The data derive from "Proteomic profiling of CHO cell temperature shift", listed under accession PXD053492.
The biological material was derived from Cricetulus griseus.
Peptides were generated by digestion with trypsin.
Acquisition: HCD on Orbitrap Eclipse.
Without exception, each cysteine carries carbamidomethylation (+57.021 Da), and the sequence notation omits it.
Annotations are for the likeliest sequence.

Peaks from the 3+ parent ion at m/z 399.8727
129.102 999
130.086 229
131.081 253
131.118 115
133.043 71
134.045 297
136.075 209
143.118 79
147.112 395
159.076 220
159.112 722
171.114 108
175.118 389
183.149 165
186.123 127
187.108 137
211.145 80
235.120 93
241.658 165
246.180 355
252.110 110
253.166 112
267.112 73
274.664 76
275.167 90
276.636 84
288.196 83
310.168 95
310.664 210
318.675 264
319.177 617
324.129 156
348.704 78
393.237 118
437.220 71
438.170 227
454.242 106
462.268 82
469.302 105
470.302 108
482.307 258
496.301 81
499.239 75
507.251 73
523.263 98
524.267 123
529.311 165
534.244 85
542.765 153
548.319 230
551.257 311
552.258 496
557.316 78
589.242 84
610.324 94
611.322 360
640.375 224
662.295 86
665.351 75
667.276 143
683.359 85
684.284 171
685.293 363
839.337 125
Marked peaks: 129.102 (y1-H2O), 147.112 (y1), 246.180 (y2), 130.086 (y1-NH3), 542.765 (y9++), 454.242 (y8-NH3++), 683.359 (y6), 534.244 (y9-NH3++), 133.043 (imm(C(cam)))
Leading candidate: LCQLNHADVK
P(correct): 90%
Could also be: none
Formula: C50H84N16O16S
Calculated monoisotopic mass: 1196.5972 Da
Share of listed intensity explained: 20%
Cleavages seen: 4 of 9
Observed mass: 1196.596 Da
Order not fixed by the main ion series: C2-L4, N5-D8